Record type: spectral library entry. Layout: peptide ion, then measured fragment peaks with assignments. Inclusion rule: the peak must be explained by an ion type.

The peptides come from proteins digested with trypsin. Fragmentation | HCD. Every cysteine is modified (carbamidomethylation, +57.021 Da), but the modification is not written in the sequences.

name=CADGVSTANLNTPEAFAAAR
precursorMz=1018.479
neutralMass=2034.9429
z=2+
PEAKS
175.119/7% <y1>
204.080/8% <a2>
232.075/15% <b2>
246.156/6% <y2>
272.124/4% <internal DGV>
317.193/10% <y3>
343.161/6% <internal ADGV>
347.102/19% <b3>
388.230/16% <y4>
404.123/29% <b4>
475.197/36% <a5>
485.181/4% <b5-H2O>
503.191/20% <b5>
535.298/11% <y5>
572.213/6% <b6-H2O>
590.223/6% <b6>
606.335/13% <y6>
673.261/4% <b7-H2O>
735.378/4% <y7>
744.298/6% <b8-H2O>
762.308/3% <b8>
815.405/3% <y8-NH3>
832.430/94% <y8>
876.351/4% <b9>
933.478/38% <y9>
971.423/4% <b10-H2O>
972.412/6% <b10-NH3>
989.435/7% <b10>
1009.973/4% <prec-NH3 2+>
1029.509/6% <y10-H2O>
1030.499/9% <y10-NH3>
1047.521/74% <y10>
1143.582/3% <y11-NH3>
1160.604/38% <y11>
1187.501/3% <b12-NH3>
1204.526/3% <b12>
1257.623/8% <y12-NH3>
1274.647/62% <y12>
1328.659/5% <y13-NH3>
1345.684/47% <y13>
1429.712/4% <y14-NH3>
1446.731/34% <y14>
1515.750/6% <y15-H2O>
1516.742/13% <y15-NH3>
1533.763/100% <y15>
1632.831/4% <y16>
1689.853/6% <y17>
1804.879/5% <y18>
Confidence: confident

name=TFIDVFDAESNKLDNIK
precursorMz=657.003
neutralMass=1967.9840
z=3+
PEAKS
187.108/8% <internal DV-CO>
201.123/4% <internal ID-CO>
215.102/8% <internal DV>
221.128/100% <a2>
229.118/8% <internal ID>
249.123/33% <b2>
260.197/3% <y2>
263.103/3% <internal FD>
328.187/10% <internal IDV>
362.171/4% <internal DVF>
374.240/6% <y3>
376.187/3% <internal FID>
477.198/3% <internal DVFD>
477.235/4% <b4>
489.267/5% <y4>
557.304/3% <y10-H2O 2+>
566.304/8% <y10 2+>
602.351/6% <y5>
623.817/6% <y11 2+>
697.352/24% <y12 2+>
730.446/4% <y6>
746.886/14% <y13 2+>
804.400/29% <y14 2+>
844.488/4% <y7>
860.941/27% <y15 2+>
931.521/15% <y8>
1060.563/12% <y9>
1131.600/13% <y10>
1229.604/3% <y11-NH3>
1246.626/18% <y11>
1393.695/10% <y12>
Confidence: confident

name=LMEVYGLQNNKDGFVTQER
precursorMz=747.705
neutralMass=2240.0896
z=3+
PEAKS
175.119/10% <y1>
201.123/12% <internal VT>
217.137/79% <a2>
229.118/7% <internal EV>
245.132/46% <b2>
261.090/15% <internal ME>
360.159/12% <internal MEV>
374.174/45% <b3>
432.220/8% <y3>
473.243/7% <b4>
533.268/29% <y4>
632.336/18% <y5>
654.323/10% <y11 2+>
709.840/17% <y12-NH3 2+>
718.350/12% <y12 2+>
774.891/14% <y13 2+>
779.404/7% <y6>
794.891/13% <y14-NH3 2+>
803.402/64% <y14 2+>
836.426/46% <y7>
876.422/15% <y15-NH3 2+>
884.934/100% <y15 2+>
934.467/40% <b8>
951.452/38% <y8>
989.983/17% <y17-H2O 2+>
990.482/23% <y17-NH3 2+>
998.988/66% <y17 2+>
1064.510/18% <y18 2+>
1079.546/15% <y9>
1193.589/14% <y10>
1290.607/7% <y11-NH3>
1307.631/23% <y11>
1418.663/6% <y12-NH3>
1435.687/10% <y12>
Confidence: confident

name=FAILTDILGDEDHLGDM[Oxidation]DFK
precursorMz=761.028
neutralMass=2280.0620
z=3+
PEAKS
191.118/49% <a2>
219.113/100% <b2>
294.181/44% <y2>
330.166/48% <internal LTD>
332.197/65% <b3>
443.250/31% <internal ILTD>
556.242/18% <y4>
697.779/34% <y12 2+>
722.322/14% <y13-CH4SO 2+>
728.291/28% <y6>
754.321/38% <y13 2+>
777.379/11% <y7-CH4SO>
810.863/19% <y14 2+>
811.364/28% <y14 2+ 13C>
841.375/19% <y7>
868.376/33% <y15 2+>
886.901/23% <y16-CH4SO 2+>
909.893/13% <y16-H2O 2+>
918.899/54% <y16 2+>
943.444/12% <y17-CH4SO 2+>
966.937/13% <y17-NH3 2+>
975.442/37% <y17 2+>
978.430/18% <y8>
1031.983/16% <y18 2+>
1093.456/13% <y9>
1222.501/12% <y10>
1330.551/34% <y12-CH4SO>
1394.548/53% <y12>
1443.630/12% <y13-CH4SO>
1507.630/24% <y13>
Confidence: confident

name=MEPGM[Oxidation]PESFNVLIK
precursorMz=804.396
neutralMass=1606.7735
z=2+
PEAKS
147.113/9% <y1>
155.081/9% <internal PG>
233.095/7% <a2>
260.196/7% <y2>
261.090/7% <b2>
302.117/54% <internal PGM[Oxidation]>
373.280/6% <y3>
415.164/2% <b4>
472.349/2% <y4>
498.201/2% <b5-CH4SO>
523.797/7% <y9 2+>
528.212/3% <internal PGM[Oxidation]PE>
562.199/5% <b5>
565.316/3% <y10-CH4SO 2+>
575.246/2% <internal PESFN>
586.392/3% <y5>
597.315/9% <y10 2+>
642.353/28% <y12-CH4SO 2+>
674.314/5% <internal PESFNV>
674.352/72% <y12 2+>
733.460/3% <y6>
772.395/3% <prec-CH4SO 2+>
820.491/10% <y7>
949.534/4% <y8>
1046.586/100% <y9>
1186.644/4% <y11-CH4SO>
1193.620/3% <y10>
1250.642/8% <y11>
1283.696/5% <y12-CH4SO>
1347.694/9% <y12>
Confidence: confident